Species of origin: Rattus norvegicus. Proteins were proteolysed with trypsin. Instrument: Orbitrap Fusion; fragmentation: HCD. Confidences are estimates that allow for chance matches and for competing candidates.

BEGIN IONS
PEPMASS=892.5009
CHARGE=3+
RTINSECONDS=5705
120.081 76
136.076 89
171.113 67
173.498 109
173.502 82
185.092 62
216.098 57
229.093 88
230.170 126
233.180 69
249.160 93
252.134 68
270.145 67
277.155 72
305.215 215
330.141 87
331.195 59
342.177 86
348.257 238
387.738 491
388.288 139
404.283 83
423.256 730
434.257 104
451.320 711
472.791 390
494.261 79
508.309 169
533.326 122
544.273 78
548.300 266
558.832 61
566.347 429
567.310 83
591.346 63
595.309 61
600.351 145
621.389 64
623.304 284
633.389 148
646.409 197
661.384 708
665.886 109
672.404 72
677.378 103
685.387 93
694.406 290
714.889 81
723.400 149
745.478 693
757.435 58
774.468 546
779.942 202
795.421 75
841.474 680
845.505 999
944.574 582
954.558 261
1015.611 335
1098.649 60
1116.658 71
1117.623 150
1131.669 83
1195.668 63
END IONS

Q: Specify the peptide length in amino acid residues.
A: Residue count: 18.

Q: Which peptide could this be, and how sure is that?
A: {"[+304.2071]-ENIIAVATTNNLYIFQDK[+304.2071]": 0.99}

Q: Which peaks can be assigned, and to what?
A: b5 at 845.505, y1 at 451.320, b3 at 661.384, y4 at 841.474, b6 at 944.574, b4 at 774.468, y2 at 566.347, b7 at 1015.611, y3 at 694.406, b2 at 548.300, y5 at 954.558, cleaved tag at 305.215, y6 at 1117.623, a3 at 633.389, b1 at 434.257, y3-NH3 at 677.378, internal LY-CO at 249.160, imm Y at 136.076, internal NN at 229.093, internal TNN at 330.141, internal NNL at 342.177, imm F at 120.081, internal LY at 277.155, b8 at 1116.658, internal AV at 171.113, b8-H2O at 1098.649, b4-NH3 at 757.435, internal TN at 216.098

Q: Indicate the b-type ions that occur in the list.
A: b1, b2, b3, b4, b5, b6, b7 and b8.